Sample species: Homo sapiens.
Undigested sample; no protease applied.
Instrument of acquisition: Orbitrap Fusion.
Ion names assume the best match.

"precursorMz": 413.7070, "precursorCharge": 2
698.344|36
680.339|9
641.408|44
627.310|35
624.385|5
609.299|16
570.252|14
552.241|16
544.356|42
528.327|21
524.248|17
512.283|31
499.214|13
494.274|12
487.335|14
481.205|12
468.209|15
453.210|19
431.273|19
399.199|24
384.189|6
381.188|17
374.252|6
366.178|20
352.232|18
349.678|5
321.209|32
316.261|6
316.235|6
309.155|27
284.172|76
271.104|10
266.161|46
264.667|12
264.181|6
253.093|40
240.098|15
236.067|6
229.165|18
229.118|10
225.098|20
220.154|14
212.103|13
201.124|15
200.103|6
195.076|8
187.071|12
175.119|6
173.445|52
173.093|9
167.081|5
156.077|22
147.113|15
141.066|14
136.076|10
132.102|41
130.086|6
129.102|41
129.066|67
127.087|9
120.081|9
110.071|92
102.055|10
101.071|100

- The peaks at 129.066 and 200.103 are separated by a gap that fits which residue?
  The gap is 71.037, which matches alanine (A), residue mass 71.037.

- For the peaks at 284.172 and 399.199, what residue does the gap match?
  Delta = 115.027; match: aspartate (D) (residue mass 115.027).

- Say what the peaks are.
  y_1 at 147.113 | y_2 at 284.172 | y_3 at 399.199 | y_4 at 512.283 | y_5 at 627.310 | y_6 at 698.344 | y_6++ at 349.678 | b_2 at 129.066 | b_3 at 200.103 | y_1-H2O at 129.102 | y_1-NH3 at 130.086 | y_2-H2O at 266.161 | y_3-H2O at 381.188 | y_4-H2O at 494.274 | y_5-H2O at 609.299 | y_6-H2O at 680.339 | a_2 at 101.071 | internal-IDH at 366.178 | internal-DIDH at 481.205 | immonium H at 110.071

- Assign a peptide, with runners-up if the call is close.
  1) GAADIDHK [99%]

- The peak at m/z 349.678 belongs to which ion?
  Identity of m/z 349.678: y_6++ - the last 6 residues (ADIDHK), charge 2+.

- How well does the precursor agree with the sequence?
  From the calculated m/z, 413.7063, an error of +1.7 ppm follows.

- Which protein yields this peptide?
  Splicing factor 3B subunit 1 (SF3B1, O75533), residues 880 to 887.

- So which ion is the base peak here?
  The peak at m/z 101.071 belongs to a_2, i.e. the first 2 residues (GA), charge 1+, minus CO.